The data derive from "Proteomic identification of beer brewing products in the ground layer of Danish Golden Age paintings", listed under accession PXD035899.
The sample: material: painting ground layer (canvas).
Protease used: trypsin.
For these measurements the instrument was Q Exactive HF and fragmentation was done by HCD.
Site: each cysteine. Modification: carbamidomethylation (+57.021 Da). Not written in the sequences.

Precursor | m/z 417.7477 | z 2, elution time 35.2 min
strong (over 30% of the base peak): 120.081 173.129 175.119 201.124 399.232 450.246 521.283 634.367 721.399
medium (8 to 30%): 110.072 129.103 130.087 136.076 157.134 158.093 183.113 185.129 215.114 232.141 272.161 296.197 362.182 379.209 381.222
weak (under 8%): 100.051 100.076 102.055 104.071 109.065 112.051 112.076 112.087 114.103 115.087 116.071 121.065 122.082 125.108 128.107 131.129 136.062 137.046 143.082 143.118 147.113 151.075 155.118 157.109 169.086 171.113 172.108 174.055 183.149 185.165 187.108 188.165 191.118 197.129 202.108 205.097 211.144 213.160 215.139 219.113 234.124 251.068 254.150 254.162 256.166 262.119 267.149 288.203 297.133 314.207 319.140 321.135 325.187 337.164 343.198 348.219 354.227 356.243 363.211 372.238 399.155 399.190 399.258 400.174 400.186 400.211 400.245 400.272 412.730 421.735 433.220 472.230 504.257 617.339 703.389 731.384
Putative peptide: ISLAAFGR [near certain]
Chemical formula: C38H63N11O10
Calculated monoisotopic mass: 833.4759 Da
Precursor error: +5.9 ppm
Matched intensity: 71%
Species: Saccharomyces cerevisiae
Order not shown by the fragments: none
Annotation: 721.399 = y7, 521.283 = y5, 634.367 = y6, 173.129 = a2, 450.246 = y4, 201.124 = b2, 120.081 = imm(F), 175.119 = y1, 379.209 = y3, 296.197 = b3-H2O, 362.182 = y3-NH3, 157.134 = LA-CO internal, 158.093 = y1-NH3, 183.113 = b2-H2O, 185.129 = LA internal, 232.141 = y2, 215.114 = y2-NH3, 272.161 = SLA internal, 703.389 = y7-H2O, 115.087 = AA-CO internal, 112.087 = imm(R-NH3), 256.166 = LAA internal, 433.220 = y4-NH3, 343.198 = SLAA internal, 191.118 = AF-CO internal, 254.150 = SLA-H2O internal, 157.109 = y1-H2O, 504.257 = y5-NH3, 219.113 = AF internal, 143.082 = AA internal, 205.097 = FG internal, 314.207 = b3, 617.339 = y6-NH3